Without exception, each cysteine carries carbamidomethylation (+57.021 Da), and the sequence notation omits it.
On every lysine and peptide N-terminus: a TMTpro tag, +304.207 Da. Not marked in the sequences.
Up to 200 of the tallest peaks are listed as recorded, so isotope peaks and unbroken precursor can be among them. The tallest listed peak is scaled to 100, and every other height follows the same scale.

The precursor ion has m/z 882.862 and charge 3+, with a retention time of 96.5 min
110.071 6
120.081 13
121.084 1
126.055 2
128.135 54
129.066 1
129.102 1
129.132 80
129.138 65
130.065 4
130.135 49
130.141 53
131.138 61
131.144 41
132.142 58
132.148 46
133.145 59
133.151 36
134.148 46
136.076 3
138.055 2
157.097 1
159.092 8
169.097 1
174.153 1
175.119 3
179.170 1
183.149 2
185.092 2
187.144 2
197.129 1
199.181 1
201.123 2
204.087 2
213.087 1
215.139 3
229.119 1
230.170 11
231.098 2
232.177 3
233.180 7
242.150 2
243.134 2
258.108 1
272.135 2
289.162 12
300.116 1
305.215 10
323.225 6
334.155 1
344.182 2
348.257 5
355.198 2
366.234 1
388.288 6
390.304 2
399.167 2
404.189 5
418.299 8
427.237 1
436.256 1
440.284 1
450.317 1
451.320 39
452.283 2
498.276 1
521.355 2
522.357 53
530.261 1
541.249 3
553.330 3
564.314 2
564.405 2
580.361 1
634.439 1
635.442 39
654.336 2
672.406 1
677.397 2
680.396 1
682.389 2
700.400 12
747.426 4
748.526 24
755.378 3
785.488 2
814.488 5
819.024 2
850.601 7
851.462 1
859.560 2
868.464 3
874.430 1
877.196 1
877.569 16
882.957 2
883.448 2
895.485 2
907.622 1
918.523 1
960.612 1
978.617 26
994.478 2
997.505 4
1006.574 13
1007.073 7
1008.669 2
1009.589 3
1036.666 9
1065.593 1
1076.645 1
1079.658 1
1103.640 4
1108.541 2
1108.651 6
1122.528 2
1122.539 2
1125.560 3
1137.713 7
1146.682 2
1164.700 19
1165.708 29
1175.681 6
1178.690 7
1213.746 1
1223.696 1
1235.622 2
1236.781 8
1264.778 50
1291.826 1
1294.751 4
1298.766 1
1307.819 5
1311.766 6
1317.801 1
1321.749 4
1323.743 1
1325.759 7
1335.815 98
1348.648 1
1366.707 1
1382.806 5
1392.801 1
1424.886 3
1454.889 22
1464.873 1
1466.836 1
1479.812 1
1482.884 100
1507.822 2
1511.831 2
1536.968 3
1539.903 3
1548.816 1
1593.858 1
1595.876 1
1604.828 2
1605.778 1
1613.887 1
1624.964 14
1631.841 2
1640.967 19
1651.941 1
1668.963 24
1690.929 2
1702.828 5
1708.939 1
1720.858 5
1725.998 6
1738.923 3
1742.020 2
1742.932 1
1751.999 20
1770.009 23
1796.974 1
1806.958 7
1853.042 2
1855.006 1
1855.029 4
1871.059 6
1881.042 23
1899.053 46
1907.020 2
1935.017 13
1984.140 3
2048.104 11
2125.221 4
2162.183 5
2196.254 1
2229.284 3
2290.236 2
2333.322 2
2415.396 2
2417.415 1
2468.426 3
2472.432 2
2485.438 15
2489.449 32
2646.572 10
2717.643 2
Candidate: LKGEEVAFWTELLAK
P(correct): 99%
PTMs: only the fixed ones
Molecular formula: C106[13C]21H203N21[15N]6O32
Calculated mass: 2645.5614 Da
Cleavages seen: 14 of 14
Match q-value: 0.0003
Matched peaks: 451.320 [y1]; 522.357 [y2]; 635.442 [y3]; 748.526 [y4]; 877.569 [y5]; 978.617 [y6]; 1164.700 [y7]; 1311.766 [y8]; 1382.806 [y9]; 1796.974 [y13]; 2229.284 [y14]; 418.299 [b1]; 850.601 [b2]; 907.622 [b3]; 1036.666 [b4]; 1165.708 [b5]; 1264.778 [b6]; 1335.815 [b7]; 1482.884 [b8]; 1668.963 [b9]; 1770.009 [b10]; 1899.053 [b11]; 1006.574 [b12^2]; 2125.221 [b13]; 2196.254 [b14]; 859.560 [y5-18]; 960.612 [y6-18]; 1146.682 [y7-18]; 1317.801 [b7-18]; 1464.873 [b8-18]; 1651.941 [b9-17]; 1751.999 [b10-18]; 1881.042 [b11-18]; 390.304 [a1]; 1008.669 [a4]; 1137.713 [a5]; 1236.781 [a6]; 1307.819 [a7]; 1454.889 [a8]; 1640.967 [a9]; 1742.020 [a10]; 1871.059 [a11]; 2646.572 [p]; 201.123 [internal EV-28]; 213.087 [internal TE-18]; 215.139 [internal EL-28]; 229.119 [internal EV]; 231.098 [internal TE]; 243.134 [internal EL]; 334.155 [internal FW]; 344.182 [internal TEL]; 530.261 [internal WTEL]; 120.081 [Imm-F]; 159.092 [Imm-W]; 305.215 [whole tag]; 128.135 [reporter ion]; 129.132 [reporter ion]; 129.138 [reporter ion]; 130.135 [reporter ion]; 130.141 [reporter ion]; 131.138 [reporter ion]; 131.144 [reporter ion]; 132.142 [reporter ion]; 132.148 [reporter ion]; 133.145 [reporter ion]; 133.151 [reporter ion]; 134.148 [reporter ion]; 121.084 [Imm-F 13C]; 1007.073 [b12^2 13C]

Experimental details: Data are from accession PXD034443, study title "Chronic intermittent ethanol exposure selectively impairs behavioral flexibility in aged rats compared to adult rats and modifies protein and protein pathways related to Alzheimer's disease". organism=Rattus norvegicus. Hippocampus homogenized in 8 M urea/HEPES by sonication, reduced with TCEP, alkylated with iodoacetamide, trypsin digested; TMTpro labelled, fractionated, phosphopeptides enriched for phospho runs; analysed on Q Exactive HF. Sample details: material: hippocampus; time: aged (70 weeks old at start); tmt mix: ethanol gavage and water gavage rats; fraction: 15. Proteins were subjected to digestion with trypsin. Tandem mass spectra were obtained on Q Exactive HF.